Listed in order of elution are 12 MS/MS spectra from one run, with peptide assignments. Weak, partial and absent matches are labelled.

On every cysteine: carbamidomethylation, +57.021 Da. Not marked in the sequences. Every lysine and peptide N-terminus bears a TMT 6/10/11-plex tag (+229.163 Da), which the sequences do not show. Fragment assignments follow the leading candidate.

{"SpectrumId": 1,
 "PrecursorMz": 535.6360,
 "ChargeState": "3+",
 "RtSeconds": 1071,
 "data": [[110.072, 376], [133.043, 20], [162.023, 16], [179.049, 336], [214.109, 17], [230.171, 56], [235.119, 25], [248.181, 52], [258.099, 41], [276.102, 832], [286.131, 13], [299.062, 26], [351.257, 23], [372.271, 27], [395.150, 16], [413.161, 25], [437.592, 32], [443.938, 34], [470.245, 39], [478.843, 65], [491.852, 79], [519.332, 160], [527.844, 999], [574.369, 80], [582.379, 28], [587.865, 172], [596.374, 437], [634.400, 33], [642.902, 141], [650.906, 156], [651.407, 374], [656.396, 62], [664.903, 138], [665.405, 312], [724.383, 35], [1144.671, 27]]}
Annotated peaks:
ion	m/z
H immonium	110.07
C(cam) immonium	133.04
y1	179.05
whole tag	230.17
int HP	235.12
y2	276.10
b2^2	372.27
y3-H2O	395.15
y3	413.16
b5-NH3^2	519.33
b5^2	527.84
b6-NH3^2	587.87
b6^2	596.37
b7-NH3^2	656.40
b7^2	664.90
b7^2 13C	665.41
Call: KRVPDHHPC as its M+1 isotope (confidence 99%)
Elemental formula: C64[13C]8H116N20[15N]2O17S; Share of listed intensity explained: 75%; Bonds covered: 5 of 8; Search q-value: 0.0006

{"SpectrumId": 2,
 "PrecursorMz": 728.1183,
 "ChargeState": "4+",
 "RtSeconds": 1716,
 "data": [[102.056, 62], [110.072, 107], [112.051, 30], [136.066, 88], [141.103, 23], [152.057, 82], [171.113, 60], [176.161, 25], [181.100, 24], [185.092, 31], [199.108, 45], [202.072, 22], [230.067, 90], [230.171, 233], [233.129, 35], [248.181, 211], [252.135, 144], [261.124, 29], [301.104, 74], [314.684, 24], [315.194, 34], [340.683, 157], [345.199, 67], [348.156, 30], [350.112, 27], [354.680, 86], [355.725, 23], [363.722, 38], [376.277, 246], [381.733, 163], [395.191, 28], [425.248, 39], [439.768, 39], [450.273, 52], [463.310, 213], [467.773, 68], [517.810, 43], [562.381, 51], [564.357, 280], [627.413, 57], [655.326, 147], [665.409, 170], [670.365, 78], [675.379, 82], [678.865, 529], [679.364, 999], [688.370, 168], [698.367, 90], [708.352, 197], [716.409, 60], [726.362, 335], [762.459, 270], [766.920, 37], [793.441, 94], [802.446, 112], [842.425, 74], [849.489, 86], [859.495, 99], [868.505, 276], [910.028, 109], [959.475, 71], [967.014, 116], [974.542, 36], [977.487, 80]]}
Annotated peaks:
ion	m/z
whole tag	230.17
b1	345.20
int PYS	348.16
int PAT[Phospho]	350.11
y1	376.28
y5^2	381.73
y6^2	425.25
y2	463.31
y3	564.36
b5-H3PO4	655.33
y4	665.41
b6-H3PO4	726.36
y5	762.46
y6	849.49
y12-H2O^2	859.50
y12^2	868.51
y13-H3PO4^2	910.03
Call: DGPSS[Phospho]APAT[Phospho]PTKAPYSPTTSK as its M+1 isotope (confidence 55%); else DGPS[Phospho]SAPAT[Phospho]PTKAPYSPTTSK as its M+1 isotope (confidence 30%)

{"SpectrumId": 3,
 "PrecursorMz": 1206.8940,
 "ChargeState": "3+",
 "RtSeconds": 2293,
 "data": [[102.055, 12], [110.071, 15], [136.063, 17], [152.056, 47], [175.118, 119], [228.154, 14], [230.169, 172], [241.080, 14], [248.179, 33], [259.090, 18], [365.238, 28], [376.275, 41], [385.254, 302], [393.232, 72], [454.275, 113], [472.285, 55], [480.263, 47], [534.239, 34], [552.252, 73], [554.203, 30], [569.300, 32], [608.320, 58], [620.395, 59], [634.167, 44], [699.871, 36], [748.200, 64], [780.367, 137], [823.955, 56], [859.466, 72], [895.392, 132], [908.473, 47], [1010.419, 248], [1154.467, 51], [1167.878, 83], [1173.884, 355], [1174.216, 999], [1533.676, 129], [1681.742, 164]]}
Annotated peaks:
ion	m/z
y1	175.12
whole tag	230.17
a1	365.24
y3	385.25
b1	393.23
y4-H3PO4	454.28
b2	480.26
y4-H2O	534.24
y4	552.25
y5-H3PO4	569.30
b3	608.32
b5	780.37
y13-H3PO4^2	823.96
y14-H3PO4^2	859.47
b6	895.39
b7	1010.42
b9	1154.47
parent-H3PO4^3	1173.88
parent-H3PO4^3 13C	1174.22
Call: YSQGDDDGSSSSGGSSVAGSQSTLFKDS[Phospho]PLR as its M+1 isotope (confidence 90%)
Elemental formula: C141[13C]8H236N39[15N]2O61P; Share of listed intensity explained: 77%; Bonds covered: 10 of 30; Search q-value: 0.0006

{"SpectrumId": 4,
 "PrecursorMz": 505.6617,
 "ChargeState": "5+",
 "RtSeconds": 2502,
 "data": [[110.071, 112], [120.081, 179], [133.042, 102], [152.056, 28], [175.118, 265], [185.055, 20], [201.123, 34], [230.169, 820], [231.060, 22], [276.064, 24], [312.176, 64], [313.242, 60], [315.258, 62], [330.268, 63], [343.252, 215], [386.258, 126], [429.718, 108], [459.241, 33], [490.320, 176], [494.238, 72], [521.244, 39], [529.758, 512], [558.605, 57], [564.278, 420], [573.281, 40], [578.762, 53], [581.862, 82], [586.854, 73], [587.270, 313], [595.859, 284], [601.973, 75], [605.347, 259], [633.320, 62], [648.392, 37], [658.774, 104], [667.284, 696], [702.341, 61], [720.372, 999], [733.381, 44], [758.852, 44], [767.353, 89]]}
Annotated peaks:
ion	m/z
H immonium	110.07
F immonium	120.08
C(cam) immonium	133.04
y1	175.12
whole tag	230.17
int DD	231.06
int CD	276.06
y2	312.18
a1	315.26
b1	343.25
y6^2	429.72
y3	459.24
b2	490.32
y7^2	494.24
y8-NH3^2	521.24
y8^2	529.76
y11^3	564.28
y4	573.28
y9-NH3^2	578.76
b6-H2O^2	586.85
y9^2	587.27
b6^2	595.86
y12^3	601.97
b3	605.35
int KCD	633.32
y10-NH3^2	658.77
y10^2	667.28
b4	720.37
b8^2	733.38
Call: LFDDLKCDAERENFHR as its M+1 isotope (confidence 99%)
Elemental formula: C104[13C]8H173N29[15N]2O33S; Share of listed intensity explained: 90%; Bonds covered: 14 of 15; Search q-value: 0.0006

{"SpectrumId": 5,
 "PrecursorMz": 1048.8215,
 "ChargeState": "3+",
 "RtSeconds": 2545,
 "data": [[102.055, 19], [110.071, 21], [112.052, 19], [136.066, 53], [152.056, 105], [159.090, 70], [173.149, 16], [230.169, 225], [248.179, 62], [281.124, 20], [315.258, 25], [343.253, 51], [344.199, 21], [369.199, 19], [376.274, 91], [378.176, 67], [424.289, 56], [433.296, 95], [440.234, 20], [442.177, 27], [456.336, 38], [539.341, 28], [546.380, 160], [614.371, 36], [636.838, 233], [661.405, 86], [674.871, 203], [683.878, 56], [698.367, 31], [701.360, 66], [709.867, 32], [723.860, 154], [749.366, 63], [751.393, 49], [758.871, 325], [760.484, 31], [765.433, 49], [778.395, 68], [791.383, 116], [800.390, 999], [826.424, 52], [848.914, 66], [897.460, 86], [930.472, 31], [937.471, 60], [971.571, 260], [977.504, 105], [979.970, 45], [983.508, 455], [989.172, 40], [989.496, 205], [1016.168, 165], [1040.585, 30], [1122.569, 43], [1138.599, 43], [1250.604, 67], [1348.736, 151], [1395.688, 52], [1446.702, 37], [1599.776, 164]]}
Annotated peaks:
ion	m/z
E immonium	102.06
whole tag	230.17
a1	315.26
b1	343.25
y1	376.27
y2	433.30
b2	456.34
y3	546.38
b9^2	636.84
y4	661.41
y11-H3PO4^2	674.87
b10^2	701.36
y11^2	723.86
b11^2	758.87
b12-H3PO4^2	800.39
b13-H3PO4^2	848.91
y7	971.57
y8-H3PO4	1040.59
y11-H3PO4	1348.74
y11	1446.70
b12-H3PO4	1599.78
Call: LLNSTNREDEDT[Phospho]PPNS[Phospho]PNVDLGK as its M+1 isotope (confidence 99%)
Elemental formula: C120[13C]8H211N33[15N]2O52P2; Share of listed intensity explained: 57%; Bonds covered: 11 of 22; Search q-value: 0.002

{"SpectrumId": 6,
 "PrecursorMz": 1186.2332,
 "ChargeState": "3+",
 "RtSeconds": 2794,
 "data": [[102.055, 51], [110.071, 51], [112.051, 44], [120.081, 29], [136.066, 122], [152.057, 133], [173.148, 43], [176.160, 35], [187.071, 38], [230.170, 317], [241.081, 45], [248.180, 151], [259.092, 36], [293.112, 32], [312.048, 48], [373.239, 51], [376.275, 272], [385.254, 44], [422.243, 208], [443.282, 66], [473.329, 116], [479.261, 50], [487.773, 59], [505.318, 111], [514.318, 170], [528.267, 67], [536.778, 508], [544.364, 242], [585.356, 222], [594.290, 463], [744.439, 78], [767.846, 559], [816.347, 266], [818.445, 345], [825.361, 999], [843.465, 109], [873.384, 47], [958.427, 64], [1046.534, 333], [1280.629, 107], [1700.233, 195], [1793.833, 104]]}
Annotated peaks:
ion	m/z
E immonium	102.06
F immonium	120.08
whole tag	230.17
int EE-H2O	241.08
int EE	259.09
y1	376.28
b4^2	422.24
b5^2	479.26
y2	505.32
b6-NH3^2	528.27
b6^2	536.78
b7^2	594.29
b10^2	767.85
b11-H2O^2	816.35
y5	818.45
b11^2	825.36
b12-NH3^2	873.38
y7	1046.53
y9	1280.63
Call: RRWDNDDMTDDIPESSLFSPMPSEEK as its M+1 isotope (confidence 90%)
Elemental formula: C146[13C]8H237N37[15N]2O53S2; Share of listed intensity explained: 68%; Bonds covered: 11 of 25; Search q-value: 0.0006

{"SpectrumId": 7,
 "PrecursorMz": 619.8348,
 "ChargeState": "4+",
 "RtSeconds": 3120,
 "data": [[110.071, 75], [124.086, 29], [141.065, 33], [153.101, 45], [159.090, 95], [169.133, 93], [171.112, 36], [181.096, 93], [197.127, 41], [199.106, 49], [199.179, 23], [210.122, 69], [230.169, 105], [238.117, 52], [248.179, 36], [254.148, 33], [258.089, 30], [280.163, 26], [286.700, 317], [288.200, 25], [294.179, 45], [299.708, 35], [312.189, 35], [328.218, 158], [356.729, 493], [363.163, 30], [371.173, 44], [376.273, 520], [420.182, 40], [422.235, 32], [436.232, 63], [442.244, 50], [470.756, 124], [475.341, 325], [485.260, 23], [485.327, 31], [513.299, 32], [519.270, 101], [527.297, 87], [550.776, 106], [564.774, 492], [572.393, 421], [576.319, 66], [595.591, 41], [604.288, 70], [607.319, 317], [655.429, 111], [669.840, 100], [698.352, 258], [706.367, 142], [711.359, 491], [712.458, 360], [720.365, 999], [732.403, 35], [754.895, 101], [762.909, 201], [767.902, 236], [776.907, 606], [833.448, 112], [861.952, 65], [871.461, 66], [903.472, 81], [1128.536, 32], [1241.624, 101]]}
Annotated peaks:
ion	m/z
int PV-CO	169.13
int IG	171.11
int PT-H2O	181.10
int PV	197.13
int PT	199.11
whole tag	230.17
int CP	258.09
y3^2	286.70
int IPT-H2O	294.18
int IPT	312.19
y4-H3PO4^2	328.22
y5-H3PO4^2	356.73
int CPL	371.17
y1	376.27
b5^2	436.23
y2	475.34
b7^2	564.77
y3	572.39
y4-H3PO4	655.43
b9^2	669.84
b10-H2O^2	711.36
b10^2	720.37
b11-H2O^2	767.90
b11^2	776.91
b12^2	833.45
b13^2	861.95
b5	871.46
b14-H3PO4^2	903.47
b7	1128.54
b8	1241.62
Call: DRCPLPCIPTLIGT[Phospho]PVK as its M+1 isotope (confidence 99%)
Elemental formula: C101[13C]8H186N25[15N]2O31PS2; Share of listed intensity explained: 69%; Bonds covered: 11 of 16; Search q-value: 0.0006

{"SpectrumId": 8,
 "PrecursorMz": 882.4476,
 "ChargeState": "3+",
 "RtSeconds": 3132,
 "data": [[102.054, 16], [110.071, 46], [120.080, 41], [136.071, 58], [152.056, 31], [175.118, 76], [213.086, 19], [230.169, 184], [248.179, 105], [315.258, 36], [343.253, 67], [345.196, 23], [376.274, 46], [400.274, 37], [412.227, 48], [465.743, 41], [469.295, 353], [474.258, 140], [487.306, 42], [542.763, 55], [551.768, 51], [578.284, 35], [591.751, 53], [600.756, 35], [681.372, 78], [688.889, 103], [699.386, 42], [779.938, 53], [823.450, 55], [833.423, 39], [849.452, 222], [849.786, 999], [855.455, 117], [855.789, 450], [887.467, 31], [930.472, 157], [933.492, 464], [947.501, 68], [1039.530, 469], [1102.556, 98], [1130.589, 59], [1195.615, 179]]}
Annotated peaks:
ion	m/z
y1	175.12
int PD	213.09
whole tag	230.17
a1	315.26
b1	343.25
b2	400.27
y8-NH3^2	465.74
b3-H3PO4	469.30
b5-H3PO4	681.37
y15^2	823.45
y7-NH3	833.42
parent-H3PO4^3	849.45
parent-H3PO4^3 13C	849.79
y8-NH3	930.47
y17^2	933.49
y8	947.50
y19^2	1039.53
y21-H3PO4^2	1102.56
y10-NH3	1130.59
Call: LGS[Phospho]PDYGNSALLSLPGYRPTTR as its M+1 isotope (confidence 90%)
Elemental formula: C111[13C]4H184N30[15N]O38P; Share of listed intensity explained: 66%; Bonds covered: 7 of 21; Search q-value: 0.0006

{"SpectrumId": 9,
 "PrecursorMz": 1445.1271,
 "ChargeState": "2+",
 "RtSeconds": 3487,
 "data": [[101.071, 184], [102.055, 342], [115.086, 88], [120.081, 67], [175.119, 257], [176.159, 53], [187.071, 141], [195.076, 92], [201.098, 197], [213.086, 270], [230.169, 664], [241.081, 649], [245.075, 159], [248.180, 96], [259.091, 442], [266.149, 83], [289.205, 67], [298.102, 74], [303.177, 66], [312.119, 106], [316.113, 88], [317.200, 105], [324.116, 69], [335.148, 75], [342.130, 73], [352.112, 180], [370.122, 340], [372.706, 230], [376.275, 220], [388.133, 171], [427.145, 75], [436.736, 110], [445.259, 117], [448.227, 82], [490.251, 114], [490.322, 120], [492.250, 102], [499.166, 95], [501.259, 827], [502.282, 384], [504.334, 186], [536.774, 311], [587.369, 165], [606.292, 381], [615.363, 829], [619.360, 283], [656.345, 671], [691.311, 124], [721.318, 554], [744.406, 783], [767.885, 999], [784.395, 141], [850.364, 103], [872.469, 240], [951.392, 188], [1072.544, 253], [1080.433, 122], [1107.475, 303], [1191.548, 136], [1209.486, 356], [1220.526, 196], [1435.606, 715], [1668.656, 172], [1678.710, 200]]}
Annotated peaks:
ion	m/z
Q immonium	101.07
E immonium	102.06
y1	175.12
whole tag	230.17
a1	289.21
b1	317.20
y2	335.15
y3	448.23
b4	606.29
y5	691.31
b5	721.32
b6	850.36
y7	951.39
y8	1080.43
b8	1107.48
y9	1209.49
b9	1220.53
parent-NH3^2	1435.61
Call: SSSDDEEQLTELDEEMENEICR as its M+2 isotope (confidence 99%)
Elemental formula: C111[13C]4H184N29[15N]O52S2; Share of listed intensity explained: 30%; Bonds covered: 13 of 21; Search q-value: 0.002

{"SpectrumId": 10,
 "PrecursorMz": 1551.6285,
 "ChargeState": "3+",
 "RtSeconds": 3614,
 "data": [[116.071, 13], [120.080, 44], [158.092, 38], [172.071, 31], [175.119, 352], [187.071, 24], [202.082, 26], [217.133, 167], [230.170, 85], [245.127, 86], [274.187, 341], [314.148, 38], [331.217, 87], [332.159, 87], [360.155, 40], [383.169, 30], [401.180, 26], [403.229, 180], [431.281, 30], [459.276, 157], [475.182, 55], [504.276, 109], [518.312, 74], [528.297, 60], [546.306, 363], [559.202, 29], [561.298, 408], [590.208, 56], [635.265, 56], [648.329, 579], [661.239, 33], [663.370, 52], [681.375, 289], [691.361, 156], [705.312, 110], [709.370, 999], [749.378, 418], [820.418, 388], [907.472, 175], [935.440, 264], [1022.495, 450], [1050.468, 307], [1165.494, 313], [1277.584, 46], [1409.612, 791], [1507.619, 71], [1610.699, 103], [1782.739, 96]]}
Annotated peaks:
ion	m/z
F immonium	120.08
y1-NH3	158.09
y1	175.12
int DA	187.07
int SN	202.08
int PF-CO	217.13
whole tag	230.17
int PF	245.13
y2	274.19
int PFS-H2O	314.15
b1	331.22
int PFS	332.16
int PFD	360.16
y3	403.23
a2	431.28
b2	459.28
int PFDD	475.18
y4	504.28
a3	518.31
b3-H2O	528.30
b3	546.31
y5	561.30
int PFDDD	590.21
int PFSSTD	635.27
y6	648.33
a4	681.38
b4-H2O	691.36
y13^2	705.31
b4	709.37
y7	749.38
y8	820.42
b6	907.47
y9	935.44
b7	1022.50
y10	1050.47
y11	1165.49
y13	1409.61
y15	1610.70
y17	1782.74
Call: TQSYPTDWS[Phospho]DDESNNPFSSTDAN[Deamidated]GDSNPFDDDATSGTEVR as its M+1 isotope (confidence 30%); else TQSYPTDWS[Phospho]DDESNNPFSSTDANGDSNPFDDDATSGTEVR as its M+2 isotope (confidence 20%); else TQSYPTDWSDDESNNPFS[Phospho]STDANGDSNPFDDDATSGTEVR as its M+2 isotope (confidence 10%); else TQSYPTDWSDDESNNPFSS[Phospho]TDANGDSNPFDDDATSGTEVR as its M+2 isotope (confidence 10%)

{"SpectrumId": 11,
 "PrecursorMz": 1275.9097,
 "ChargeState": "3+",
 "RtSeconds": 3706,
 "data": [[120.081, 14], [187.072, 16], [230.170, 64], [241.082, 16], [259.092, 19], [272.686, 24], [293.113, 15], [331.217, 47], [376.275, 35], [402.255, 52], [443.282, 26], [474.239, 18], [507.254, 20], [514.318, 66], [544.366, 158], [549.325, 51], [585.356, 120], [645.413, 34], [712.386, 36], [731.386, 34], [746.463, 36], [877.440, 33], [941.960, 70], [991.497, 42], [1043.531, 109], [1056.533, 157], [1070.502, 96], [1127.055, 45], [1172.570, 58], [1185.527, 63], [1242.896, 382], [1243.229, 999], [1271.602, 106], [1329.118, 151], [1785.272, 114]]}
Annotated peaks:
ion	m/z
F immonium	120.08
whole tag	230.17
int EE-H2O	241.08
int EE	259.09
b1	331.22
b2	402.26
y5	507.25
b3	549.33
b4	712.39
y18^2	1043.53
y10	1056.53
b7	1070.50
y20^2	1172.57
b8	1185.53
y22-H3PO4^2	1271.60
y23-H3PO4^2	1329.12
Call: TAFYNEDDS[Phospho]EEEQRQLLFEDTSLTFGTSSR as its M+1 isotope (confidence 90%)
Elemental formula: C158[13C]4H244N40[15N]O64P; Share of listed intensity explained: 32%; Bonds covered: 10 of 29; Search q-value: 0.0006

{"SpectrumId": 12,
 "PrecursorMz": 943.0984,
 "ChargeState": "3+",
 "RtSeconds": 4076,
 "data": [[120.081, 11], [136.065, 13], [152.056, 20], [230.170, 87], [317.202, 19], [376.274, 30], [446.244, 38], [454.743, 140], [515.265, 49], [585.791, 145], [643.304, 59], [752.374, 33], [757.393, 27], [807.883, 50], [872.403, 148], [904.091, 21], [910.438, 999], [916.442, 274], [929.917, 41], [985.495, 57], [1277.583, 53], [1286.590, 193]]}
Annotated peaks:
ion	m/z
F immonium	120.08
whole tag	230.17
b1	317.20
y1	376.27
b2	446.24
y5^2	454.74
b3-H3PO4	515.27
y7^2	585.79
y8^2	643.30
y4	752.37
b5-H3PO4	757.39
y11^2	807.88
y12^2	872.40
y13^2	929.92
b7-H3PO4	985.50
Call: SES[Phospho]ELIDELSEDFDRSECK as its M+1 isotope (confidence 99%)
Elemental formula: C109[13C]8H187N26[15N]2O48PS; Share of listed intensity explained: 37%; Bonds covered: 10 of 18; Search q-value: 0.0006

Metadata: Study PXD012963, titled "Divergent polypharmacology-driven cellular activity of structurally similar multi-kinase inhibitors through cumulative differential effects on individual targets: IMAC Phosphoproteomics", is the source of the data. In terms of species, the sample is from Homo sapiens. Sample details: strain: NCI-H1155; material: cells; health: lung cancer cell line; dose: 1 µM; time: 3 h; extract: IMAC phosphopeptide enrichment; tmt channels: DMSO vehicle, foretinib, cabozantinib (duplicates each). The enzyme used for digestion was trypsin. The measurements were made on Q Exactive.